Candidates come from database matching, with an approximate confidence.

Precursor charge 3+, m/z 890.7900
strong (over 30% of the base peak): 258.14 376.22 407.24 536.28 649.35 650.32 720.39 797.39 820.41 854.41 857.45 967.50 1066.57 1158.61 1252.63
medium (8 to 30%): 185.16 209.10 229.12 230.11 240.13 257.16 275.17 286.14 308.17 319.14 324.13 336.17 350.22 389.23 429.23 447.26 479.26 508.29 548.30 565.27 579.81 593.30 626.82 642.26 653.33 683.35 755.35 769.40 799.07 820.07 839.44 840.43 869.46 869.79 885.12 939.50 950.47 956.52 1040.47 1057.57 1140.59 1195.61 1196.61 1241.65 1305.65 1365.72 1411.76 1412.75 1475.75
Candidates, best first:
* VIH[+57.0215]ENFGIVEGLM[+15.9949]TTVHATTATQK, probability 70%
Ion assignments: a2 185.16, internal HA 209.10, internal VE 229.12, internal TQ 230.11, y2-H2O 257.16, y2-NH3 258.14, y2 275.17, internal VEG 286.14, internal IH[+57.0215] 308.17, internal NFG 319.14, internal H[+57.0215]E 324.13, y3 376.22, b3-H2O 389.23, b3 407.24, y8 2+ 429.23, y4 447.26, a4 508.29, b4 536.28, y5 548.30, y11 2+ 579.81, b11 2+ 626.82, y6 649.35, b5 650.32, y12 2+ 653.33, b12 2+ 683.35, y7 720.39, a6 769.40, b6 797.39, y22 3+ 820.07, y22 3+ isotope 820.41, y8-H2O 839.44, y8-NH3 840.43, b7 854.41, y8 857.45, p-CH4SO 3+ 869.46, p-CH4SO 3+ isotope 869.79, p-NH3 3+ 885.12, a8 939.50, b8-NH3 950.47, y9 956.52, b8 967.50, y10 1057.57, b9 1066.57, y11-H2O 1140.59, y11 1158.61, b10 1195.61, b10 isotope 1196.61, y12-CH4SO 1241.65, b11 1252.63, y12 1305.65, b12 1365.72, y14-CH4SO 1411.76, y14-CH4SO isotope 1412.75, y14 1475.75

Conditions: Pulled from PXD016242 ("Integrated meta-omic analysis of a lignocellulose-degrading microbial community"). The sample: organism: SEM1b microbial consortium (Ruminiclostridium thermocellum, Coprothermobacter proteolyticus, Methanothermobacter thermautotrophicus and others); material: cells from culture; medium: spruce cellulose medium; time: 13 h. Protease: trypsin. Note that the data were acquired on Q Exactive with HCD fragmentation.